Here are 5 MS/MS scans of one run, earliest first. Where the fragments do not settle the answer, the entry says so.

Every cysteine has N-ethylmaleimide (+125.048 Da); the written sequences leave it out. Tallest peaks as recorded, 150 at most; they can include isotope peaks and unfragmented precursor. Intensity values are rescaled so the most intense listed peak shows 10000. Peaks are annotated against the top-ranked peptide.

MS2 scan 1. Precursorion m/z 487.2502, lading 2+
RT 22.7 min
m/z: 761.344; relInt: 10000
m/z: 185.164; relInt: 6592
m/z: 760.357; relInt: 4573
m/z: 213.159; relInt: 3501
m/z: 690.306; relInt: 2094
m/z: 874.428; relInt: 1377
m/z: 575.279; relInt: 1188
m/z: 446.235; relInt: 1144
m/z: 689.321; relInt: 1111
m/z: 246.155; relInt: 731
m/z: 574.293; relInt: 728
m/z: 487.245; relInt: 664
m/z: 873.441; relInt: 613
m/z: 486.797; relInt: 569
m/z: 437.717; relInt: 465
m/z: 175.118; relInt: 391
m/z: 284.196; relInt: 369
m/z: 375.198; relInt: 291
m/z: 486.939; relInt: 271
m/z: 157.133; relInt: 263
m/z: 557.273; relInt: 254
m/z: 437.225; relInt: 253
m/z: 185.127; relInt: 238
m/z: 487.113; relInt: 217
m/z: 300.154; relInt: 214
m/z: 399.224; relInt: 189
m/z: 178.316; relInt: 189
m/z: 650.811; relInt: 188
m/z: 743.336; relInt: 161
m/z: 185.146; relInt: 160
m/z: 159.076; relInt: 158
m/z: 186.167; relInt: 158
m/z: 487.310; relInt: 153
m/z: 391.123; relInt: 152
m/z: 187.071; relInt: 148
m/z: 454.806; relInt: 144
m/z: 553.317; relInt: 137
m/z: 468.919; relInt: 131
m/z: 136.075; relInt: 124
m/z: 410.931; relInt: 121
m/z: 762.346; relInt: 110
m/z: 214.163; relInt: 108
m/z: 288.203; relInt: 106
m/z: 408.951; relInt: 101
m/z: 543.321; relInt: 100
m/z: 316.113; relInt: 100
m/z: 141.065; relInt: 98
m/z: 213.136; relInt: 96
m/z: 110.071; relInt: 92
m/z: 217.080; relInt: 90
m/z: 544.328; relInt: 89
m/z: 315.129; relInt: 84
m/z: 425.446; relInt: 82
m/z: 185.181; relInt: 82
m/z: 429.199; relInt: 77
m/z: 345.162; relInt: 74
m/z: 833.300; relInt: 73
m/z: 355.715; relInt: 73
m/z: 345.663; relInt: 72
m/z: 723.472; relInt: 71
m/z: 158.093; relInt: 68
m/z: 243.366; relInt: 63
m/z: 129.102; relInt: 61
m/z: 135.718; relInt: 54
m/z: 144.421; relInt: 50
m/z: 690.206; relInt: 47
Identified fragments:
ion	m/z
y1	175.118
y2	246.155
y3	375.198
y4	446.235
y5	575.279
y6	690.306
y7	761.344
y8	874.428
y8(2+)	437.717
b2	213.159
b3	284.196
b4	399.224
y1-17	158.093
y5-18	557.273
y7-18	743.336
y8-17(2+)	429.199
a2	185.164
internal-LA-28	157.133
internal-AD-28	159.076
internal-LA	185.127
internal-AD	187.071
internal-LAD	300.154
internal-ADQ(deam)	316.113
a2 iso1	186.167
b2 iso1	214.163
y7 iso1	762.346
Peptide matches:
1. VLADQ(deam)AEAR (prob. 99%)

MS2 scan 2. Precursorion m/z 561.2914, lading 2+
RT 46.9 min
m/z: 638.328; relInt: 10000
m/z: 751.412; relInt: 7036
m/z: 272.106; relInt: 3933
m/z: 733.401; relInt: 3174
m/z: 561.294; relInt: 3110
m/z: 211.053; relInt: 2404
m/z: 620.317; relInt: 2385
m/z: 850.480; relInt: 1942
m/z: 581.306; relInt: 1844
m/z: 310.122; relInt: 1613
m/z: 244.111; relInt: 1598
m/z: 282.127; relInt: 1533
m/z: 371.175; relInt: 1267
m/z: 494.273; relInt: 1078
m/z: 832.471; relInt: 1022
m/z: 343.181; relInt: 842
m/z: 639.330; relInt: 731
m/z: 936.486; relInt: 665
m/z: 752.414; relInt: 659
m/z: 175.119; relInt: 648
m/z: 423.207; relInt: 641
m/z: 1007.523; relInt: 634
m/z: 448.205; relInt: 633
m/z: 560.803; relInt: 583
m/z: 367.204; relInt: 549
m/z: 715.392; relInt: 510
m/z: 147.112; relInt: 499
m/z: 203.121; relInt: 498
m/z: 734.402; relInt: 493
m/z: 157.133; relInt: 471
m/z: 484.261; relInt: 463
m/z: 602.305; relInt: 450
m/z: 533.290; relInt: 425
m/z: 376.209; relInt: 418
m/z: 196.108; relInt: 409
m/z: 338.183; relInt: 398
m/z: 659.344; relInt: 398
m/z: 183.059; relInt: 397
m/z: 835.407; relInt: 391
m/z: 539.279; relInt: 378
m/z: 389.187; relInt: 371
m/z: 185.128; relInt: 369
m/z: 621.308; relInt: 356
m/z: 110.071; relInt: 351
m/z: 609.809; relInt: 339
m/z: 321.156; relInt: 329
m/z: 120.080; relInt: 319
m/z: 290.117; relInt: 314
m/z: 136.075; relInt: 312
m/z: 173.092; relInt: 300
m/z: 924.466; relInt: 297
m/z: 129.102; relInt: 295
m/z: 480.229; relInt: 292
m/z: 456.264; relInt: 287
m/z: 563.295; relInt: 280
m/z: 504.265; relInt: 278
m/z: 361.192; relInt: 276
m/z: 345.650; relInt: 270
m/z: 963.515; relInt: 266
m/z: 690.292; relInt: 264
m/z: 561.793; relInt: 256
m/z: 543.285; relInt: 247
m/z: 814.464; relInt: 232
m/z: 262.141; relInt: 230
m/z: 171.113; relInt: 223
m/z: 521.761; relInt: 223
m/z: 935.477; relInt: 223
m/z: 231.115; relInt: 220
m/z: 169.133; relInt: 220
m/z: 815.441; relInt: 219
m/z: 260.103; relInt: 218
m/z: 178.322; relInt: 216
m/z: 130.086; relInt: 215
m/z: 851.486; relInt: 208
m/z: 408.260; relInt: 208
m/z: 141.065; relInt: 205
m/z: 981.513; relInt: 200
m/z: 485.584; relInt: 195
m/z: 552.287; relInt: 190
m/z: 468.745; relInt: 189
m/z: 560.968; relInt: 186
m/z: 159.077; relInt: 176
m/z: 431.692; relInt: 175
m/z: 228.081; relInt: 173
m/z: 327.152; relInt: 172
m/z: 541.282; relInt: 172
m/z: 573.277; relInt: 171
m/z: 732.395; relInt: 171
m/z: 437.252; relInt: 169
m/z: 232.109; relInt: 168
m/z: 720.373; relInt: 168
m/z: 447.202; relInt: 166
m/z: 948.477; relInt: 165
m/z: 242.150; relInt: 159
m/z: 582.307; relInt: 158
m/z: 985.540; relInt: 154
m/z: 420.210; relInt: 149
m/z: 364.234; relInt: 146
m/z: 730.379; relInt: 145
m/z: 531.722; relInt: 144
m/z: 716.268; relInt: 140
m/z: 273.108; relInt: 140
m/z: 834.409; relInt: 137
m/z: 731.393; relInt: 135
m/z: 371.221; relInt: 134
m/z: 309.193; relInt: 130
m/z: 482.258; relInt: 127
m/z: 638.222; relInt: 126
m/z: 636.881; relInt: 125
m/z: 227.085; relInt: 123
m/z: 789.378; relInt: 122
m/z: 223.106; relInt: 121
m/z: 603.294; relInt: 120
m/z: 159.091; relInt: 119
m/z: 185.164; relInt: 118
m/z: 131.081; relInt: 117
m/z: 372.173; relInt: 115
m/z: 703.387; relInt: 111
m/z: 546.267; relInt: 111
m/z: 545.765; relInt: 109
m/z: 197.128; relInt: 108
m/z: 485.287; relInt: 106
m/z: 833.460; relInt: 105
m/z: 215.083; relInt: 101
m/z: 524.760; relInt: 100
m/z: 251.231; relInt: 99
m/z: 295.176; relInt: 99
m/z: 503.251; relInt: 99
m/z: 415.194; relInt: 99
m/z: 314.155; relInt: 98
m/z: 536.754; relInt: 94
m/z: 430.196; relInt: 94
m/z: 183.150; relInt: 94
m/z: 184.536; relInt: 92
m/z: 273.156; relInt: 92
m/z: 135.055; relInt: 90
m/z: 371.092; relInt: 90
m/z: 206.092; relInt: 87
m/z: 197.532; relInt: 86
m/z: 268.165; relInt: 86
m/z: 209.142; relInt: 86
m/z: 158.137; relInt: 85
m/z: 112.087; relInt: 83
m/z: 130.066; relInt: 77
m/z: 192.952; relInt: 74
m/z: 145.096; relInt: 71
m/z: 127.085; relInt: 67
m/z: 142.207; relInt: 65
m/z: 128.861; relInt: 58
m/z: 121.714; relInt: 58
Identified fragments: nothing assigned
Peptide matches: no reliable match

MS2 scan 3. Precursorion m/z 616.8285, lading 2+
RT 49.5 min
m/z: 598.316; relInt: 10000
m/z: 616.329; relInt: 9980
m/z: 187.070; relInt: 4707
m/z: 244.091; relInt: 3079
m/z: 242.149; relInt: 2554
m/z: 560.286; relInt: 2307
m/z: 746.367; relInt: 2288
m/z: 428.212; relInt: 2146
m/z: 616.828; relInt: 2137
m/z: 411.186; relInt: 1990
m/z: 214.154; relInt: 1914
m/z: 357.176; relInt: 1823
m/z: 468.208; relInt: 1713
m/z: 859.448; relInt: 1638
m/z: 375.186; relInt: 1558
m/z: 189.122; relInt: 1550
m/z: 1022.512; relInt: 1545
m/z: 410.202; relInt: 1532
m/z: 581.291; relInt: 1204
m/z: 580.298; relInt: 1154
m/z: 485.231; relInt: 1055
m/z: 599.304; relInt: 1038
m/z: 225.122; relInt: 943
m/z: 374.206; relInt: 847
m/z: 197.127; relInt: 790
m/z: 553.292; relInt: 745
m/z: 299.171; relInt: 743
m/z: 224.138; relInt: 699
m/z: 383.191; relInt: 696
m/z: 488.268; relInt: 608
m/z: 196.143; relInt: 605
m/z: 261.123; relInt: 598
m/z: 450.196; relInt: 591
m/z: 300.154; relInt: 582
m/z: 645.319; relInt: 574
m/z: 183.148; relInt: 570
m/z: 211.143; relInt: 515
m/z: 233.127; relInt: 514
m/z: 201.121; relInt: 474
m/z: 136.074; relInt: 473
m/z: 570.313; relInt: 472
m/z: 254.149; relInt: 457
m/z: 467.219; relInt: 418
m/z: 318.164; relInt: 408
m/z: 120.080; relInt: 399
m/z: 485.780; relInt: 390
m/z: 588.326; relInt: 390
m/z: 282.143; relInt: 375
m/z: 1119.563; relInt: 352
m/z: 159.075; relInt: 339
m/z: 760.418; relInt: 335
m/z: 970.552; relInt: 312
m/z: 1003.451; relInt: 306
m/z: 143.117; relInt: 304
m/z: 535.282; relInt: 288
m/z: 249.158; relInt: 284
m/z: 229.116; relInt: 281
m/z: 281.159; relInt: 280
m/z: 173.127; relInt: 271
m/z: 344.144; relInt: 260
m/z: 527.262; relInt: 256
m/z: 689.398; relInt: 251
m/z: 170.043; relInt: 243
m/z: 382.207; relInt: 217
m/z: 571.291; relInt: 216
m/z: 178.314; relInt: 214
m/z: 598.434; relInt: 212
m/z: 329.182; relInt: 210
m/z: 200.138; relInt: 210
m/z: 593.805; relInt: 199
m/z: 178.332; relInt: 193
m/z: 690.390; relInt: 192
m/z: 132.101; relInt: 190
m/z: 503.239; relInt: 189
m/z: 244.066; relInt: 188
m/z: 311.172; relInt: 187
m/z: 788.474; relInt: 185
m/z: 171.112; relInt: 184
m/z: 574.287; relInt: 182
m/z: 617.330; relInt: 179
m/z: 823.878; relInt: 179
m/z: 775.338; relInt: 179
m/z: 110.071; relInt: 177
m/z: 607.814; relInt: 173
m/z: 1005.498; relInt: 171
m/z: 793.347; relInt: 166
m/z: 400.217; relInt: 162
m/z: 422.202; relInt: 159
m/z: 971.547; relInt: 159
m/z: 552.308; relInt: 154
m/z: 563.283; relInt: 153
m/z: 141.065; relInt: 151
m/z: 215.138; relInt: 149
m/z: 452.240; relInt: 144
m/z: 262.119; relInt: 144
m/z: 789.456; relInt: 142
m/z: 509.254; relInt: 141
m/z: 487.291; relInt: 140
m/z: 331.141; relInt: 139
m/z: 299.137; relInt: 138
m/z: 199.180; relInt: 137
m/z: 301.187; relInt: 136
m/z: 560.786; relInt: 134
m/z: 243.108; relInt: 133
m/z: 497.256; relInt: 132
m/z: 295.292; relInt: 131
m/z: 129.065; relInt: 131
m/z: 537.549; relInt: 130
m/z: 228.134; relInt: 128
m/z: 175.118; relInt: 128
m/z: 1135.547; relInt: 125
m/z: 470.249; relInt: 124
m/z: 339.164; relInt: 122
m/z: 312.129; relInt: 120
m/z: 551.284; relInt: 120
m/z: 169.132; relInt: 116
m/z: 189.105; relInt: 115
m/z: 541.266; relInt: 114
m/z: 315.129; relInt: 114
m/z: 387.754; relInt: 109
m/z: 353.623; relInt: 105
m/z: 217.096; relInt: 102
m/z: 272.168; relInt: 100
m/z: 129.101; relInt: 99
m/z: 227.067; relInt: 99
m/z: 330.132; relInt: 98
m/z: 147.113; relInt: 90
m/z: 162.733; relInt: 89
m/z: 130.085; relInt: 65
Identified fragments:
ion	m/z
y1	147.113
y3	301.187
y6	574.287
y7	645.319
y8	746.367
y9	859.448
y10	1022.512
y11	1119.563
y11(2+)	560.286
b2	211.143
b3	374.206
b4	487.291
y1-18	129.101
y1-17	130.085
y10-17	1005.498
y11-18(2+)	551.284
a2	183.148
precursor(2+)	616.828
immonium Y	136.074
y11(2+) iso1	560.786
precursor(2+) iso1	617.330
Peptide matches:
1. LPYITADASGPK (prob. 99%)

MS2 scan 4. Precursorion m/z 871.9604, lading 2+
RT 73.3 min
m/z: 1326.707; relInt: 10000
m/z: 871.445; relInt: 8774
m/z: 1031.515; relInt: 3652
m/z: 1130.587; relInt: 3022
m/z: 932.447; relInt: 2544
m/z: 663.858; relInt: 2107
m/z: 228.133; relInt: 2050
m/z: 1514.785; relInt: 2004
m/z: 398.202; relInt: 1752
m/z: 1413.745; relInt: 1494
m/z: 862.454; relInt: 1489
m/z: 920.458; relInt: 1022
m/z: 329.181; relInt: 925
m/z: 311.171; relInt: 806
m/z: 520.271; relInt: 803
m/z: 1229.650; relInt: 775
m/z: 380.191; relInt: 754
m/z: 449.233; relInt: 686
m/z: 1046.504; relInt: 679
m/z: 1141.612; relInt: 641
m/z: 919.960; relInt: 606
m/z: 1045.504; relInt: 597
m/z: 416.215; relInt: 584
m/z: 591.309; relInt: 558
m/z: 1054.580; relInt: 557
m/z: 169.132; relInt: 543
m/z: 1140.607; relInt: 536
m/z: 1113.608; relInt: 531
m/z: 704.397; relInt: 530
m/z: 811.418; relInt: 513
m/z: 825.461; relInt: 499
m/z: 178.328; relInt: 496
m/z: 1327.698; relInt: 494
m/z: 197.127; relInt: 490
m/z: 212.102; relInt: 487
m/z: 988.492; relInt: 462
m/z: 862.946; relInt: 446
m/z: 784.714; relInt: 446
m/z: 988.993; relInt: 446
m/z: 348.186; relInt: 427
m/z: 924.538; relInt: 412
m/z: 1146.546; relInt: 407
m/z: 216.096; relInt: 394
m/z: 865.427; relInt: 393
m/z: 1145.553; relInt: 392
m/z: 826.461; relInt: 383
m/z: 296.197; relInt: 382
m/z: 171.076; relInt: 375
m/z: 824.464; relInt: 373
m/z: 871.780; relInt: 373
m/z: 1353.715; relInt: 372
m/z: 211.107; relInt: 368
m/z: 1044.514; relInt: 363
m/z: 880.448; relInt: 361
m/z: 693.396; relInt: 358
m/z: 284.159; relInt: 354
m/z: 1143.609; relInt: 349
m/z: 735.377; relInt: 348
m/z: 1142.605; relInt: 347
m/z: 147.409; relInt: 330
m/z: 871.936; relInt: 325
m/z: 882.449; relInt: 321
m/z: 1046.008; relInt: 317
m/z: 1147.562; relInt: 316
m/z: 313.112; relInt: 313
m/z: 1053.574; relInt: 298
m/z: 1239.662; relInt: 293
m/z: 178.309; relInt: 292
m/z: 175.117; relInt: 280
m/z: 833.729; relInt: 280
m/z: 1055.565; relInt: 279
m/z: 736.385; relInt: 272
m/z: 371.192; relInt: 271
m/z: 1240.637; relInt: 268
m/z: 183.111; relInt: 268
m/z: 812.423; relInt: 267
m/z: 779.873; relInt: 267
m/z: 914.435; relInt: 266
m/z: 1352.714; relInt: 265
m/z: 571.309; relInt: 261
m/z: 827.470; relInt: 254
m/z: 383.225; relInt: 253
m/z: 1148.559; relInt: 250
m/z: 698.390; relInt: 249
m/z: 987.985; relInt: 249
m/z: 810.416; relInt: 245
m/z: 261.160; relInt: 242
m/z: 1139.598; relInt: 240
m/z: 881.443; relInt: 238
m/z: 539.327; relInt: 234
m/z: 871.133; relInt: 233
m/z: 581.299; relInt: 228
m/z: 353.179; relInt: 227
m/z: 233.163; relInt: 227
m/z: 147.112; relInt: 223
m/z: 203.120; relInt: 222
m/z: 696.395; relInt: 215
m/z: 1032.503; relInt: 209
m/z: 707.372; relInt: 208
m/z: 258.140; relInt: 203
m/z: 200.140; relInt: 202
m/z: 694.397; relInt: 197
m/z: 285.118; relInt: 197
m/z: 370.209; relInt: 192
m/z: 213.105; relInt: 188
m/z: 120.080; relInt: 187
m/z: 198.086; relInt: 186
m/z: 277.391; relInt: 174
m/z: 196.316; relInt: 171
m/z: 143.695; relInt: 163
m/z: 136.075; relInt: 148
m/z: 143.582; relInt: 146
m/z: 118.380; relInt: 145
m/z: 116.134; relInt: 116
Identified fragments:
ion	m/z
y1	147.112
y4	348.186
y5	449.233
y6	520.271
y7	591.309
y8	704.397
y9	932.447
y10	1031.515
y11	1130.587
y12	1229.650
y13	1326.707
y13(2+)	663.858
y14	1413.745
y14(2+)	707.372
y15	1514.785
b2	228.133
b3	329.181
b4	416.215
y9-18	914.435
b2-17	211.107
b3-18	311.171
b4-18	398.202
b7-18	693.396
a2	200.140
precursor-18(2+)	862.454
internal-PV-28	169.132
internal-PV	197.127
internal-NT-18	198.086
internal-NT	216.096
internal-SPV	284.159
internal-PVV	296.197
internal-SPVV	383.225
b7-18 iso1	694.397
y13 iso1	1327.698
Peptide matches:
1. INTSPVVVCLAATGSGK picked at isotope +1 (prob. 99%)

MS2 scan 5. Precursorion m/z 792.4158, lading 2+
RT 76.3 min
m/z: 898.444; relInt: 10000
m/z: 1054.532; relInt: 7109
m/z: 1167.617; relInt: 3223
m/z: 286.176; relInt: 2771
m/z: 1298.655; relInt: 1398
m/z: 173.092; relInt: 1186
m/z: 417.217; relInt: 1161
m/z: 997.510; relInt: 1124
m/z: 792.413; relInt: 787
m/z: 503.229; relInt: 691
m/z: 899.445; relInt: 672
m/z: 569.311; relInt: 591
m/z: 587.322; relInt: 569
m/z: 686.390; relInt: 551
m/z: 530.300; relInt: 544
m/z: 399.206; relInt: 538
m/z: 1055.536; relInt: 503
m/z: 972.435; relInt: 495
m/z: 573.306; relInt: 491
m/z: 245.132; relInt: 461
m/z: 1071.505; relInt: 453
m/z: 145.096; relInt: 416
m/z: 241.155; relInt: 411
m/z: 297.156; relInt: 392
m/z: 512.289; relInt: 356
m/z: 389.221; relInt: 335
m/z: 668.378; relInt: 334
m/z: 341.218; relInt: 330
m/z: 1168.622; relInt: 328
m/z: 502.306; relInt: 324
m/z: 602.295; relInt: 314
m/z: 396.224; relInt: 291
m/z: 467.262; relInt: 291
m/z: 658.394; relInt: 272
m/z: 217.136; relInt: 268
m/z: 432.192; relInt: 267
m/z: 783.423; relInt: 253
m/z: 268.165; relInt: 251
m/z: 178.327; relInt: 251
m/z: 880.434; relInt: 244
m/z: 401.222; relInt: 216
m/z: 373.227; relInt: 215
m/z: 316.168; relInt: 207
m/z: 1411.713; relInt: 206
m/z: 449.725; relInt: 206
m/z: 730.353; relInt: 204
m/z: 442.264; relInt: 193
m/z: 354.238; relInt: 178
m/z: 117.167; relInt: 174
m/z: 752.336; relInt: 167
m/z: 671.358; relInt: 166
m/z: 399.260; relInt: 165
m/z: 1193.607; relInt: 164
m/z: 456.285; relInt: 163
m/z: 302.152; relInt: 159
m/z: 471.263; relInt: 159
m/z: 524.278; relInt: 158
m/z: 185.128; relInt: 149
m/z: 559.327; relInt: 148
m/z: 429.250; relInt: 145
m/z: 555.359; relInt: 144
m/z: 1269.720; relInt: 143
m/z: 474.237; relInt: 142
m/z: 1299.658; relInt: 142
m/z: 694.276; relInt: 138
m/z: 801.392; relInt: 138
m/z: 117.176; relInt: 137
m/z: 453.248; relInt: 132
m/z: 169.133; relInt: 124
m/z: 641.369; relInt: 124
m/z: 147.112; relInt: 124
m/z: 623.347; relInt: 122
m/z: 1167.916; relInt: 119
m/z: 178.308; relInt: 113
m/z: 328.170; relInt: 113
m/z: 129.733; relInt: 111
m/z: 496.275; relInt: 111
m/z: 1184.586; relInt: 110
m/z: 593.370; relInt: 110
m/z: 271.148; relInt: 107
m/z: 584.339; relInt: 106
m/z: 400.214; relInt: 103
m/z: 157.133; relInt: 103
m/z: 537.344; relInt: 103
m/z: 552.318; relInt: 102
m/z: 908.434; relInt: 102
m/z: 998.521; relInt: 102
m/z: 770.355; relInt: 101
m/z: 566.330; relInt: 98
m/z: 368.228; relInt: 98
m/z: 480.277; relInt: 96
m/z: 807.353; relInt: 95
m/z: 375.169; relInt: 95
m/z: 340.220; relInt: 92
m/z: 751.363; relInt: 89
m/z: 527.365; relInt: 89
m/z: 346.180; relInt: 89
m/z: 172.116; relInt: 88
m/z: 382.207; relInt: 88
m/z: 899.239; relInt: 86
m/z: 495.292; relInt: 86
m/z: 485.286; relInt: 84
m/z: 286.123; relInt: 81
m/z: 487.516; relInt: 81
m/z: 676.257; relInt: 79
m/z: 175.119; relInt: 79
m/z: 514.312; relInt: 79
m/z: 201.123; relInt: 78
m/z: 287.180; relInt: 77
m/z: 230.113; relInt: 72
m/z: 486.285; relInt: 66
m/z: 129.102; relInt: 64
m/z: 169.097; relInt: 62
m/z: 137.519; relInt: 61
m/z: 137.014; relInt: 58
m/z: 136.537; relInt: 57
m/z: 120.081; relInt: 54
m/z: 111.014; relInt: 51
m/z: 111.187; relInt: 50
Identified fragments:
ion	m/z
y1	147.112
y2	375.169
y3	432.192
y4	503.229
y5	602.295
y6	730.353
y7	801.392
y8	898.444
y8(2+)	449.725
y9	997.510
y10	1054.532
y11	1167.617
y12	1298.655
b2	173.092
b3	286.176
b4	417.217
b5	530.300
b6	587.322
b7	686.390
y1-18	129.102
b3-18	268.165
b4-18	399.206
b5-18	512.289
b6-18	569.311
b7-18	668.378
a2	145.096
a4	389.221
a5	502.306
a6	559.327
a7	658.394
precursor(2+)	792.413
internal-AL-28	157.133
internal-PA	169.097
internal-AL	185.128
internal-LM-28	217.136
internal-LM	245.132
internal-PAQ	297.156
internal-MLG	302.152
internal-ALM	316.168
internal-VPAQ	396.224
internal-MLGV	401.222
internal-ALML	429.250
internal-PAQVA	467.262
internal-PAQVAG	524.278
b3 iso1	287.180
y8 iso1	899.445
y9 iso1	998.521
y10 iso1	1055.536
y11 iso1	1168.622
y12 iso1	1299.658
Peptide matches:
1. TALMLGVPAQVAGCK (prob. 99%)

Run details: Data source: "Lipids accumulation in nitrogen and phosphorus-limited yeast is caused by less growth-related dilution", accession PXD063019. The study covers Yarrowia lipolytica and Rhodotorula toruloides. Recorded for this sample: strain: IFO0880; material: cells; method: label-free data-dependent acquisition, Orbitrap Fusion Lumos. The proteins underwent trypsin digestion. Peptide fragmentation: HCD.